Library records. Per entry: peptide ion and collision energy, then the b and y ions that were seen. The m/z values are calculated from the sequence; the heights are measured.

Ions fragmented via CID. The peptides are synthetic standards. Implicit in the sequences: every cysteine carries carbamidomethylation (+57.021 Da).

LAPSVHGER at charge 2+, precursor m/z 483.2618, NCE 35
175.12=1 (y1)
185.13=2 (b2)
249.62=1 (y4^2)
282.18=1 (b3)
299.16=1 (y5^2)
304.16=1 (y2)
331.68=1 (b7^2)
342.67=1 (y6^2)
361.18=3 (y3)
369.21=1 (b4)
391.20=100 (y7^2)
396.21=1 (b8^2)
426.72=6 (y8^2)
468.28=1 (b5)
498.24=6 (y4)
597.31=2 (y5)
605.34=1 (b6)
662.36=1 (b7)
684.34=2 (y6)
781.40=11 (y7)
791.40=1 (b8)
852.43=1 (y8)

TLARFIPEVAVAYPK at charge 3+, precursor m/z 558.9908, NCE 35
215.14=6 (b2)
244.17=9 (y2)
286.18=1 (b3)
289.17=1 (y5^2)
295.18=1 (b5^2)
324.69=5 (y6^2)
351.72=24 (b6^2)
374.22=10 (y7^2)
407.23=51 (y3)
438.74=1 (y8^2)
442.28=4 (b4)
464.77=14 (b8^2)
478.27=45 (y4)
514.30=64 (b9^2)
543.81=3 (y10^2)
549.82=68 (b10^2)
577.33=56 (y5)
589.35=5 (b5)
599.35=24 (b11^2)
617.35=1 (y11^2)
634.87=70 (b12^2)
648.37=64 (y6)
695.40=1 (y12^2)
702.43=100 (b6)
730.92=56 (y13^2)
747.44=20 (y7)
764.93=3 (b14^2)
799.48=1 (b7)
876.48=5 (y8)
928.53=19 (b8)
973.54=34 (y9)
1027.59=4 (b9)
1086.62=1 (y10)
1098.63=3 (b10)
1197.70=1 (b11)
1268.74=1 (b12)

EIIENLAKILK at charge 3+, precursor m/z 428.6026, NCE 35
147.11=1 (y1)
187.14=1 (y3^2)
243.13=5 (b2)
251.19=3 (y4^2)
260.20=1 (y2)
286.71=2 (y5^2)
343.25=7 (y6^2)
356.22=1 (b3)
373.28=1 (y3)
400.27=40 (y7^2)
456.26=2 (b8^2)
464.79=100 (y8^2)
485.26=1 (b4)
501.38=1 (y4)
512.81=1 (b9^2)
521.34=45 (y9^2)
569.35=1 (b10^2)
572.41=1 (y5)
599.30=1 (b5)
685.50=1 (y6)
712.39=1 (b6)

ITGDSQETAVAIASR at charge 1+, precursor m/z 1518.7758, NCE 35
446.27=2 (y4)
517.31=3 (y5)
616.38=3 (y6)
687.41=4 (y7)
788.46=21 (y8)
903.41=2 (b9)
917.51=3 (y9)
1002.47=1 (b10)
1045.56=3 (y10)
1073.51=2 (b11)
1132.60=100 (y11)
1186.59=1 (b12)
1247.62=1 (y12)
1257.63=1 (b13)
1304.64=1 (y13)
1405.69=2 (y14)

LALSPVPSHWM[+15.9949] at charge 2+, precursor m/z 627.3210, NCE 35
185.13=3 (b2)
298.21=7 (b3)
337.14=1 (y5^2)
352.13=2 (y2)
385.24=24 (b4)
435.20=31 (y7^2)
478.72=14 (y8^2)
482.30=2 (b5)
489.19=1 (y3)
535.26=18 (y9^2)
544.80=1 (b10^2)
570.78=2 (y10^2)
576.22=2 (y4)
581.37=22 (b6)
673.28=51 (y5)
678.42=1 (b7)
765.45=1 (b8)
772.34=4 (y6)
869.40=100 (y7)
902.51=1 (b9)
956.43=28 (y8)
1069.51=4 (y9)
1088.59=1 (b10)
1140.55=1 (y10)

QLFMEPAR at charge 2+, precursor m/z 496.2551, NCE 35
175.12=3 (y1)
242.15=13 (b2)
246.16=1 (y2)
302.15=2 (y5^2)
343.21=100 (y3)
375.68=30 (y6^2)
389.22=7 (b3)
432.23=1 (y7^2)
472.25=86 (y4)
520.26=5 (b4)
603.29=31 (y5)
649.30=4 (b5)
746.35=1 (b6)
750.36=43 (y6)
817.39=1 (b7)
863.44=1 (y7)

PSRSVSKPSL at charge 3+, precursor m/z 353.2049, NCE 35
132.10=4 (y1)
171.10=2 (b3^2)
185.09=3 (b2)
214.62=3 (b4^2)
219.13=2 (y2)
264.15=11 (b5^2)
266.16=1 (y5^2)
307.67=3 (b6^2)
315.69=52 (y6^2)
316.19=12 (y3)
341.19=16 (b3)
359.21=1 (y7^2)
371.71=5 (b7^2)
420.24=4 (b8^2)
428.23=2 (b4)
437.26=9 (y8^2)
444.28=3 (y4)
463.76=17 (b9^2)
480.78=100 (y9^2)
527.29=4 (b5)
531.31=16 (y5)
614.33=2 (b6)
630.38=1 (y6)
717.41=1 (y7)
742.42=4 (b7)
839.47=1 (b8)

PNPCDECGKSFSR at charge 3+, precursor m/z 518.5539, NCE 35
175.12=1 (y1)
205.11=1 (y3^2)
212.10=15 (b2)
248.63=1 (y4^2)
262.15=1 (y2)
309.16=1 (b3)
312.68=1 (y5^2)
341.19=1 (y6^2)
409.22=1 (y3)
421.20=4 (y7^2)
469.19=1 (b4)
485.72=11 (y8^2)
496.25=4 (y4)
529.71=1 (b9^2)
543.24=3 (y9^2)
573.22=1 (b10^2)
584.21=4 (b5)
623.25=4 (y10^2)
624.35=1 (y5)
646.76=1 (b11^2)
671.78=100 (y11^2)
681.37=1 (y6)
690.27=1 (b12^2)
713.26=1 (b6)
728.80=7 (y12^2)
841.40=1 (y7)
873.29=1 (b7)
930.31=1 (b8)
970.44=1 (y8)
1058.40=1 (b9)
1085.47=1 (y9)
1245.50=1 (y10)

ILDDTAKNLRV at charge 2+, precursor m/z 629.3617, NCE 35
227.18=10 (b2)
274.19=5 (y2)
315.21=2 (y5^2)
342.20=7 (b3)
350.73=1 (y6^2)
379.21=1 (b7^2)
387.27=10 (y3)
401.25=16 (y7^2)
436.23=1 (b8^2)
457.23=13 (b4)
458.76=36 (y8^2)
501.31=42 (y4)
516.28=100 (y9^2)
558.28=5 (b5)
570.82=45 (b10^2)
572.82=81 (y10^2)
629.31=1 (b6)
629.41=1 (y5)
700.45=33 (y6)
757.41=3 (b7)
801.49=34 (y7)
871.45=3 (b8)
916.52=17 (y8)
984.54=4 (b9)
1031.55=55 (y9)
1140.64=1 (b10)
1144.63=2 (y10)

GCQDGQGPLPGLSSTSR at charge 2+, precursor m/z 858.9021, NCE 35
262.15=1 (y2)
346.12=1 (b3)
363.20=1 (y3)
450.23=5 (y4)
459.26=1 (y9^2)
461.14=4 (b4)
507.78=1 (y10^2)
518.17=2 (b5)
536.29=1 (y11^2)
537.26=16 (y5)
600.32=1 (y12^2)
646.22=8 (b6)
650.35=2 (y6)
686.35=3 (y14^2)
703.25=4 (b7)
707.37=3 (y7)
750.38=6 (y15^2)
800.30=1 (b8)
804.42=100 (y8)
830.39=1 (y16^2)
913.38=28 (b9)
917.51=1 (y9)
1010.44=1 (b10)
1014.56=16 (y10)
1067.46=1 (b11)
1071.58=37 (y11)
1180.54=8 (b12)
1199.64=3 (y12)
1256.66=9 (y13)
1267.57=4 (b13)
1354.61=1 (b14)
1371.69=4 (y14)
1455.65=1 (b15)
1499.74=1 (y15)
1542.69=1 (b16)

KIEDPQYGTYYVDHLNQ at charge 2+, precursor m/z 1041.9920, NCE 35
371.23=4 (b3)
374.20=1 (y3)
466.23=1 (b8^2)
486.26=72 (b4)
511.26=9 (y4)
526.25=1 (y8^2)
583.31=1 (b5)
598.29=1 (b10^2)
605.28=1 (y10^2)
626.29=11 (y5)
686.81=1 (y11^2)
711.37=7 (b6)
725.36=8 (y6)
729.35=1 (b12^2)
786.86=1 (b13^2)
799.37=10 (y13^2)
855.39=22 (b14^2)
874.43=16 (b7)
888.42=17 (y7)
911.94=41 (b15^2)
921.40=3 (y15^2)
931.45=5 (b8)
968.96=64 (b16^2)
977.94=18 (y16^2)
1032.50=9 (b9)
1051.48=5 (y8)
1152.53=5 (y9)
1195.56=13 (b10)
1209.55=21 (y10)
1358.63=7 (b11)
1372.62=11 (y11)
1457.69=17 (b12)
1500.68=1 (y12)
1572.72=15 (b13)
1597.73=100 (y13)
1709.78=4 (b14)
1712.76=8 (y14)
1822.86=3 (b15)
1841.80=2 (y15)
1936.91=1 (b16)
1954.88=1 (y16)

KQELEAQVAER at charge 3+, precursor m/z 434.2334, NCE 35
129.08=2 (b2^2)
175.12=3 (y1)
188.10=1 (y3^2)
237.64=14 (y4^2)
250.15=1 (b4^2)
257.16=1 (b2)
301.67=12 (y5^2)
304.16=13 (y2)
314.67=8 (b5^2)
337.19=15 (y6^2)
350.19=23 (b6^2)
375.20=90 (y3)
386.20=3 (b3)
401.71=2 (y7^2)
414.22=45 (b7^2)
458.25=2 (y8^2)
463.75=100 (b8^2)
474.27=67 (y4)
499.27=23 (b9^2)
499.29=23 (b4)
522.77=2 (y9^2)
563.79=4 (b10^2)
586.80=2 (y10^2)
602.33=11 (y5)
628.33=30 (b5)
673.36=4 (y6)
699.37=15 (b6)
802.41=1 (y7)
827.43=22 (b7)
926.49=1 (b8)

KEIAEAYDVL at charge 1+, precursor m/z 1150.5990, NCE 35
346.20=1 (y3)
371.23=1 (b3)
442.27=3 (b4)
509.26=1 (y4)
571.31=8 (b5)
580.30=1 (y5)
642.35=11 (b6)
709.34=1 (y6)
780.38=1 (y7)
805.41=23 (b7)
893.46=1 (y8)
920.44=43 (b8)
1019.50=100 (b9)
1022.50=1 (y9)